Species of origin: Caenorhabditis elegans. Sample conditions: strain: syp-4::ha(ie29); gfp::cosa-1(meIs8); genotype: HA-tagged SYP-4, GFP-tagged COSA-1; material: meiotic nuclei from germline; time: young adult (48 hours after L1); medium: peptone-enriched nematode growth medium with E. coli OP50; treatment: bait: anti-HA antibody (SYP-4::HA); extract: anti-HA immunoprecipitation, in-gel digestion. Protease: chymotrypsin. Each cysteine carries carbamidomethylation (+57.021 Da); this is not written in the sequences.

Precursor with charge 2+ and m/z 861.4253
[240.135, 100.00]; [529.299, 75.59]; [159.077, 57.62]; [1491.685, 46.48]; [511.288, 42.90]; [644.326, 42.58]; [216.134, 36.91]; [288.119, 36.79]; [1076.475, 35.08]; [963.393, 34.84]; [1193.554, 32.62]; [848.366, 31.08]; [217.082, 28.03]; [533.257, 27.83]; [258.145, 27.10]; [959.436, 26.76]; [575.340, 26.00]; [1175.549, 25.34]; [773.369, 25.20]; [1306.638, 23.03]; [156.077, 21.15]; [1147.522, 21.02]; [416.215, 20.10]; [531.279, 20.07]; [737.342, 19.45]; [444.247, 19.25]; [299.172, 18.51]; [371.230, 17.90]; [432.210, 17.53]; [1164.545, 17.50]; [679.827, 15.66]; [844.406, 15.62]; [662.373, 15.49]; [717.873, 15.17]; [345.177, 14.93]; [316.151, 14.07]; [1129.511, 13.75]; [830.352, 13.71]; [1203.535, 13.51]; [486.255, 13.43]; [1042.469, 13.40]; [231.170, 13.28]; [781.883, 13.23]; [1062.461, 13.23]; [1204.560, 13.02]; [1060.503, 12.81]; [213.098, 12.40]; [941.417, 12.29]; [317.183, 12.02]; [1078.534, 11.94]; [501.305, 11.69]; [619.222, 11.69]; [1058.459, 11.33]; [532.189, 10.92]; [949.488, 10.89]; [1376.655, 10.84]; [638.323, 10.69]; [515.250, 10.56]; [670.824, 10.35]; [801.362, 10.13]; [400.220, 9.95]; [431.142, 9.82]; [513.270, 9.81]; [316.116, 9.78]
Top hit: SAEKLDEADTSKTDVL (prob. 0.99)
Monoisotopic mass: 1720.8367 Da
Precursor mass error: -0.4 ppm
Intensity explained: 73%
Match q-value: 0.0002
Neutral mass: 1720.836 Da
Stretches of unproven order: S1-A2, K12-T13, V15-L16
Identified fragments:
[240.135, 100.00] int(EK-H2O); [529.299, 75.59] b_5; [159.077, 57.62] b_2; [1491.685, 46.48] b_14; [511.288, 42.90] b_5-H2O; [644.326, 42.58] b_6; [216.134, 36.91] int(SK); [288.119, 36.79] b_3; [1076.475, 35.08] unassigned; [963.393, 34.84] unassigned; [1193.554, 32.62] y_11; [848.366, 31.08] unassigned; [217.082, 28.03] int(DT); [533.257, 27.83] unassigned; [258.145, 27.10] int(EK); [959.436, 26.76] b_9; [575.340, 26.00] y_5; [1175.549, 25.34] y_11-H2O; [773.369, 25.20] b_7; [1306.638, 23.03] y_12; [156.077, 21.15] unassigned; [1147.522, 21.02] b_11; [416.215, 20.10] b_4; [531.279, 20.07] unassigned; [737.342, 19.45] b_14-H2O^2; [444.247, 19.25] int(KTDV); [299.172, 18.51] int(TSK-H2O); [371.230, 17.90] int(EKL); [432.210, 17.53] int(DTSK); [1164.545, 17.50] unassigned; [679.827, 15.66] b_13-H2O^2; [844.406, 15.62] b_8; [662.373, 15.49] y_6; [717.873, 15.17] y_13^2; [345.177, 14.93] int(KTD); [316.151, 14.07] int(TDV); [1129.511, 13.75] b_11-H2O; [830.352, 13.71] unassigned; [1203.535, 13.51] unassigned; [486.255, 13.43] int(EKLD); [1042.469, 13.40] b_10-H2O; [231.170, 13.28] y_2; [781.883, 13.23] unassigned; [1062.461, 13.23] unassigned; [1204.560, 13.02] unassigned; [1060.503, 12.81] unassigned; [213.098, 12.40] unassigned; [941.417, 12.29] b_9-H2O; [317.183, 12.02] int(TSK); [1078.534, 11.94] y_10; [501.305, 11.69] a_5; [619.222, 11.69] unassigned; [1058.459, 11.33] unassigned; [532.189, 10.92] unassigned; [949.488, 10.89] y_9; [1376.655, 10.84] b_13; [638.323, 10.69] unassigned; [515.250, 10.56] unassigned; [670.824, 10.35] unassigned; [801.362, 10.13] unassigned; [400.220, 9.95] unassigned; [431.142, 9.82] int(DEAD); [513.270, 9.81] unassigned; [316.116, 9.78] int(DEA)